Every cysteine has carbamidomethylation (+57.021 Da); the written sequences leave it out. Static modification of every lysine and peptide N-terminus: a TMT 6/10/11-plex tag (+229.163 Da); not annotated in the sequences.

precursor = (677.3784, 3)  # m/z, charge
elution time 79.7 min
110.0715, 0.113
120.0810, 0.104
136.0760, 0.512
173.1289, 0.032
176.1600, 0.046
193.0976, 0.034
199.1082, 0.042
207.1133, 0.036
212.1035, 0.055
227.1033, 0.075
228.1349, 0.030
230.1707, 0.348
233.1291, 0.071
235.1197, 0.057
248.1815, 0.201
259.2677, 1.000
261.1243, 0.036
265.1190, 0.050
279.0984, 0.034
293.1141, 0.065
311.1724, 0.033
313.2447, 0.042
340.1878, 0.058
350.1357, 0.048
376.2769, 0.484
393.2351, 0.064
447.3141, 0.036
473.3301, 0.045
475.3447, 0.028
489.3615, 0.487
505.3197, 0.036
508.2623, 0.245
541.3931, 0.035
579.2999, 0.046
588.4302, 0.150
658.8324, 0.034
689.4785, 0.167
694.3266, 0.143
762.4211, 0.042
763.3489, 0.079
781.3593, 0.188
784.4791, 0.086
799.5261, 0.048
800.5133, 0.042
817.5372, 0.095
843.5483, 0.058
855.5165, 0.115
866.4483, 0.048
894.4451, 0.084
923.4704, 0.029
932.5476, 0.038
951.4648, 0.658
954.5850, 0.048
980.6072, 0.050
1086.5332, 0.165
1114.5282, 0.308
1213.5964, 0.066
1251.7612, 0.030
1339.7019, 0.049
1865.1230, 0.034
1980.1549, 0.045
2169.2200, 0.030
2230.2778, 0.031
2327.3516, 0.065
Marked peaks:
  376.2769 y1 +K
  489.3615 y2 +L
  588.4302 y3 +V
  689.4785 y4 +T
  817.5372 y5 +Q
  393.2351 b1 +Y
  508.2623 b2 +N[Deamidated]
  579.2999 b3 +A
  694.3266 b4 +D
  781.3593 b5 +S
  894.4451 b6 +L
  951.4648 b7 +G
  1114.5282 b8 +Y
  1213.5964 b9 +V
  799.5261 y5-18
  800.5133 y5-17
  763.3489 b5-18
  866.4483 a6
  923.4704 a7
  1086.5332 a8
  228.1349 int(VQ)
  136.0760 imm(Y)
  230.1707 whole tag
Assignment: YN[Deamidated]ADSLGYVQTVLK
Assignment confidence: 0.99
PTMs: deamidation on N2 | Mass error: -0.2 ppm | Taxon: Bacillus subtilis | Measured neutral mass: 2029.113 Da | Residues whose order the peaks leave open: none

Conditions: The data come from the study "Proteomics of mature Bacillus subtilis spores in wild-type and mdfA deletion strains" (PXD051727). The sample under study is from Bacillus subtilis PY79. Peptides were generated by digestion with trypsin. The spectra were recorded on Orbitrap Fusion.